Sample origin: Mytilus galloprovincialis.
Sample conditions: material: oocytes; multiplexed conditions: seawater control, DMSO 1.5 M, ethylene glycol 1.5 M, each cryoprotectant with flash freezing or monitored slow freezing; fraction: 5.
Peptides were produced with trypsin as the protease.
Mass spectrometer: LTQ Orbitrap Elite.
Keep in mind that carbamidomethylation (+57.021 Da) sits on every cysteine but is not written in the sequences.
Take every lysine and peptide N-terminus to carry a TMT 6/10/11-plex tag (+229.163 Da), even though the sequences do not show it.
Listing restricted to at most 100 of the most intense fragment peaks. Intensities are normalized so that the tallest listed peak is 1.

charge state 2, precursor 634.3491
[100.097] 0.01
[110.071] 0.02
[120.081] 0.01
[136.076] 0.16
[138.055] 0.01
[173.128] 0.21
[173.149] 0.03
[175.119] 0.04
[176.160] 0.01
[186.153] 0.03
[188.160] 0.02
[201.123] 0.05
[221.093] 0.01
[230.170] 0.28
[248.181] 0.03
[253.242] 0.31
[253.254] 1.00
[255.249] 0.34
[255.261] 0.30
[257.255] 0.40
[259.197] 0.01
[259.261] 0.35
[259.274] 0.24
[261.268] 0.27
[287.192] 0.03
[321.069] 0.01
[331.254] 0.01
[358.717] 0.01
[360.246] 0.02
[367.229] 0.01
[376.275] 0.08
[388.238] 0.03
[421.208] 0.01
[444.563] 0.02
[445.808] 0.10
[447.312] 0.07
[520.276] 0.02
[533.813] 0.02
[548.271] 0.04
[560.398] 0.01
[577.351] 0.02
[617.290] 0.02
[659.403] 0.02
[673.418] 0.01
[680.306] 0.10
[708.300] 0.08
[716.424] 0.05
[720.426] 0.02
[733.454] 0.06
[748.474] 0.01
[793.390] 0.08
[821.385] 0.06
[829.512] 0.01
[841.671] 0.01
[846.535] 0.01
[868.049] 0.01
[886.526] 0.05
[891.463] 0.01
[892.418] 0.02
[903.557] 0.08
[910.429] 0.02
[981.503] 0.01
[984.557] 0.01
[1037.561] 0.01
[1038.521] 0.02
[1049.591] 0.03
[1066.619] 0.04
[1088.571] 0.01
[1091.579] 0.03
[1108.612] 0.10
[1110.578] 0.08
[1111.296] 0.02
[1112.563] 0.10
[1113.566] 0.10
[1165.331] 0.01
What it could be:
  GTCCIAK, probability 90%
Modifications: only the fixed ones; Molecular formula: C47[13C]8H96N12[15N]2O15S2; Monoisotopic mass: 1266.6830 Da; Precursor error: +0.5 ppm; Protein's organism: Mytilus galloprovincialis; Neutral mass: 1266.684 Da; Order taken from the database: none
Peak labels: {"tag ion": 230.170, "a1": 259.197, "b1": 287.192, "a2": 360.246, "y1": 376.275, "b2": 388.238, "y2": 447.312, "a3": 520.276, "b3": 548.271, "y3": 560.398, "a4": 680.306, "b4": 708.300, "y4": 720.426, "a5": 793.390, "b5": 821.385, "b6": 892.418, "y6": 981.503}